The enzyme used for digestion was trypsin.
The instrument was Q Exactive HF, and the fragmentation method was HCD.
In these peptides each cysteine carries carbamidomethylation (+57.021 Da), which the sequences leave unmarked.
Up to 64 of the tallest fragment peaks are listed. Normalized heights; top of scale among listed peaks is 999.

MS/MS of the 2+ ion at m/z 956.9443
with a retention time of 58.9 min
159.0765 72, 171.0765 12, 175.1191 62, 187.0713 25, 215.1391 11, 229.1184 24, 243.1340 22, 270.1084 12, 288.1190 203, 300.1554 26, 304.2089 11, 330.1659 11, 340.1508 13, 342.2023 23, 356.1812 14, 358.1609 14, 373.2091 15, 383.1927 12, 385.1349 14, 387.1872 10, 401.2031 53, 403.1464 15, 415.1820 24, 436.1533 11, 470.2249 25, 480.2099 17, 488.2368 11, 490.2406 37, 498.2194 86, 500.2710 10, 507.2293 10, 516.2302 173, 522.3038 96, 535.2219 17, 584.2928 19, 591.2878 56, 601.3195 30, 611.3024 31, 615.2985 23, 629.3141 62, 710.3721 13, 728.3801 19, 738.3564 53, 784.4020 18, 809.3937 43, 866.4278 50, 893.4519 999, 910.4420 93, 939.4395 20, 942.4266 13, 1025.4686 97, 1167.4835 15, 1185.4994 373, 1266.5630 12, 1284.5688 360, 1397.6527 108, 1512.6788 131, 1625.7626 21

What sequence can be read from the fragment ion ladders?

The precursor at m/z 956.9443 with charge 2+ has a neutral mass of 1911.874 Da.

From the C-terminus, the y series, with water plus one proton (19.018) as its origin:
y1 175.1191: +156.1013 = R
y3 490.2406: +315.1215 = a gap that may be E + W (this step gives no order)
y4 591.2878: +101.0472 = T
y5 738.3564: +147.0686 = F
y6 809.3937: +71.0373 = A
y7 910.4420: +101.0483 = T
y8 1025.4686: +115.0266 = D
y9 1185.4994: +160.0308 = C(+57.02)
y10 1284.5688: +99.0694 = V
y11 1397.6527: +113.0839 = L/I
y12 1512.6788: +115.0261 = D
y13 1625.7626: +113.0838 = L/I
Last y -> MH+ (whole peptide): 287.12 = a gap that may be T + W (this step gives no order)

b ladder as read from the N-terminus, with a proton (1.007) as the base:
b2 159.0765: +158.0692 = a gap that may be A + S, or G + T (this step gives no order)
b3 288.1190: +129.0425 = E
b4 401.2031: +113.0841 = L/I
b5 516.2302: +115.0271 = D
b6 629.3141: +113.0839 = L/I
b7 728.3801: +99.0660 = V

Sequence with mass gaps: {158.0692}ELDLVCDTAFT{315.1215}R. I and L are not distinguished.

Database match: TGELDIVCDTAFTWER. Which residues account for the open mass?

- TG: calculated 158.069, observed 158.0692
- WE: calculated 315.122, observed 315.1215
Calculated mass 1911.867 Da; observed 1911.874 Da.

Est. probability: 0.99
Identified fragments: y(1) at 175.1191 | y(3) at 490.2406 | y(4) at 591.2878 | y(5) at 738.3564 | y(6) at 809.3937 | y(7) at 910.4420 | y(8) at 1025.4686 | y(9) at 1185.4994 | y(10) at 1284.5688 | y(11) at 1397.6527 | y(12) at 1512.6788 | y(13) at 1625.7626 | b(2) at 159.0765 | b(3) at 288.1190 | b(4) at 401.2031 | b(5) at 516.2302 | b(6) at 629.3141 | b(7) at 728.3801 | y(9)-18 at 1167.4835 | y(10)-18 at 1266.5630 | b(3)-18 at 270.1084 | b(4)-18 at 383.1927 | b(5)-18 at 498.2194 | b(6)-18 at 611.3024 | b(7)-18 at 710.3721 | a(4) at 373.2091 | a(5) at 488.2368 | a(6) at 601.3195 | int GE at 187.0713 | int EL-28 at 215.1391 | int LD at 229.1184 | int EL at 243.1340 | int GEL at 300.1554 | int ELD-18 at 340.1508 | int LDI at 342.2023 | int ELD at 358.1609 | int GELD at 415.1820